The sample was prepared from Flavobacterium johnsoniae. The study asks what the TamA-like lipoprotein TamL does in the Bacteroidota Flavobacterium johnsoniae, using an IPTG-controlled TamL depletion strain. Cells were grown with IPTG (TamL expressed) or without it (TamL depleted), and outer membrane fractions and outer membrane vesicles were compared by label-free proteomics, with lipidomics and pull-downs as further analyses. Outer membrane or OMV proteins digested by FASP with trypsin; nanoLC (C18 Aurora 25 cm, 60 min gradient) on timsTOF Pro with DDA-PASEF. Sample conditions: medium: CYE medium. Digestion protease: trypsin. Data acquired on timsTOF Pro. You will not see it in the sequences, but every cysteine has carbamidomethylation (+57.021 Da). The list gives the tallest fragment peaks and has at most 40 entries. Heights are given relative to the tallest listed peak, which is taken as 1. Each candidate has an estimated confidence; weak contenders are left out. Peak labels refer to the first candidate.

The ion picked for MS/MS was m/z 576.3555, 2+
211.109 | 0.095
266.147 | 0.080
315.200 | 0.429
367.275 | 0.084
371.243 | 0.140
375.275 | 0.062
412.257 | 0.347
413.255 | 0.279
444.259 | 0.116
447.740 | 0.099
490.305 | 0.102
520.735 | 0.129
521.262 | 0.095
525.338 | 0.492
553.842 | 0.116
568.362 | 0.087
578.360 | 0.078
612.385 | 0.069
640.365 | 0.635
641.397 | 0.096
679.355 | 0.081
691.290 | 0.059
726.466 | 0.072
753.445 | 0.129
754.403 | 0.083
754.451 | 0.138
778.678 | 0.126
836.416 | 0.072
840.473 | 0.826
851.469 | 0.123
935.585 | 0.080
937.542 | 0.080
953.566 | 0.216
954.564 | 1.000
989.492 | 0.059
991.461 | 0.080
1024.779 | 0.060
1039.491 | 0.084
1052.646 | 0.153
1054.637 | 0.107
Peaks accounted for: {"internal-PPA": 266.147, "y3": 315.200, "y4": 412.257, "y5": 525.338, "y6": 640.365, "y7": 753.445, "y8": 840.473, "y9": 953.566, "y10": 1052.646}
ID: VVLSLDLPPAK
Estimated confidence: 99%
Modifications: none
Formula: C54H94N12O15
Theoretical neutral mass: 1150.6962 Da
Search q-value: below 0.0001
Neutral mass: 1150.696 Da